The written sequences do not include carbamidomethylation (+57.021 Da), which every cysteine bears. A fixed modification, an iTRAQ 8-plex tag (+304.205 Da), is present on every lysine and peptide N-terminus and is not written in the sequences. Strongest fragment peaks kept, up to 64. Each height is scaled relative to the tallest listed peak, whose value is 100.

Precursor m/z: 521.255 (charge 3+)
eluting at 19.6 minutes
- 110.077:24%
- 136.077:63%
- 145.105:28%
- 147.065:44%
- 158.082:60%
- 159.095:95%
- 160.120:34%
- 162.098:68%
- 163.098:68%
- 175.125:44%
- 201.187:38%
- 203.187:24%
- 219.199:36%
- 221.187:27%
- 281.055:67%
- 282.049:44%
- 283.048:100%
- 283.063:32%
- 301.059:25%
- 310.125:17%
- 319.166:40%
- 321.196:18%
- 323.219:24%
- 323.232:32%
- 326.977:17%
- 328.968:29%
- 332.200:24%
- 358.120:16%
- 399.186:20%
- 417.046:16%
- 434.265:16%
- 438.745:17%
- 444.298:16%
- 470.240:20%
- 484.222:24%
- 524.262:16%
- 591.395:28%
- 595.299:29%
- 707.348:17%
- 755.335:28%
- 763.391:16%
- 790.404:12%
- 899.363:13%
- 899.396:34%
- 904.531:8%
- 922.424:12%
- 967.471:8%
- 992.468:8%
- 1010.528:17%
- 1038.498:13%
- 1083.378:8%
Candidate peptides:
* RSDGSCAWYR [very likely, 90%]
Elemental formula: C59[13C]7H100N21[15N]O20S | Cleavages seen: 4 of 9 | From protein: Metalloproteinase inhibitor 2 (TIMP2, A0ABI7XM89) | Residues: 179-188 | Neutral mass: 1560.743 Da | Residues the ladder does not order: R1-D3, G4-S5, W8-R10
Peak labels: y3 = 524.262 | y4 = 595.299 | y5 = 755.335 | y7 = 899.396 | b6 = 967.471 | b7 = 1038.498 | b5-NH3 = 790.404 | immonium Y = 136.077 | immonium W = 159.095

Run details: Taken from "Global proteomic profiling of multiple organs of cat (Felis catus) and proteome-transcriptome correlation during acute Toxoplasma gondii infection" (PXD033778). The sample comes from Felis catus. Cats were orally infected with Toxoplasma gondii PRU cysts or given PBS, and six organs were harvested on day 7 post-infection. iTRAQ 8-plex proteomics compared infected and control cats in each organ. Experimental condition: time: 7 days post-infection. Proteolysis was carried out with trypsin. Recorded on TripleTOF 5600.